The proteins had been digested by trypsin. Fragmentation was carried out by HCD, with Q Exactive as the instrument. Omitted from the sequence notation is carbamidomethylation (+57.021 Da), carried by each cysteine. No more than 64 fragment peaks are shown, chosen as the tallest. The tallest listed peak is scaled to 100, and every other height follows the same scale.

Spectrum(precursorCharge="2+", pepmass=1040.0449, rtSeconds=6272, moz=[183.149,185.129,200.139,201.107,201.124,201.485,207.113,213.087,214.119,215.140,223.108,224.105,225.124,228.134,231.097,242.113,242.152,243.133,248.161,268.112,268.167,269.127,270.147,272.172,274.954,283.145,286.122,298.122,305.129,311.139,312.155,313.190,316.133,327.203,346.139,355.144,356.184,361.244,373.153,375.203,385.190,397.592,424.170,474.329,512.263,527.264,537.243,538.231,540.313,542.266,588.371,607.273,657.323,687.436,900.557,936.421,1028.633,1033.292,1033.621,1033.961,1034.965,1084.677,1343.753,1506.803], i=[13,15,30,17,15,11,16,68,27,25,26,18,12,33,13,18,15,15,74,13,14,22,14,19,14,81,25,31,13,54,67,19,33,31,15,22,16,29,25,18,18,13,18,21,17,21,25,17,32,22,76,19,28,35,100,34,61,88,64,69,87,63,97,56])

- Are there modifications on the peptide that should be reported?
  Negative.

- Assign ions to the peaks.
  248.161 y2
361.244 y3
474.329 y4
588.371 y5
687.436 y6
900.557 y9
1084.677 y11
1343.753 y14
1506.803 y15
286.122 b3
373.153 b4
268.112 b3-H2O
355.144 b4-H2O
214.119 internal GGV
228.134 internal LGG
298.122 internal PMS-H2O
316.133 internal PMS
327.203 internal VNI

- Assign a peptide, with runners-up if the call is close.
  GPMSSLYGSDALGGVVNIITK
Est. probability: 99%

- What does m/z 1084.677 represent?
  The m/z 1084.677 peak is y11, meaning the last 11 residues (ALGGVVNIITK), charge 1+.

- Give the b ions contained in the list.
  b3 and b4.

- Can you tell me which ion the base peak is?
  Identity of m/z 900.557: y9 - the last 9 residues (GGVVNIITK), charge 1+.

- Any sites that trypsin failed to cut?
  None.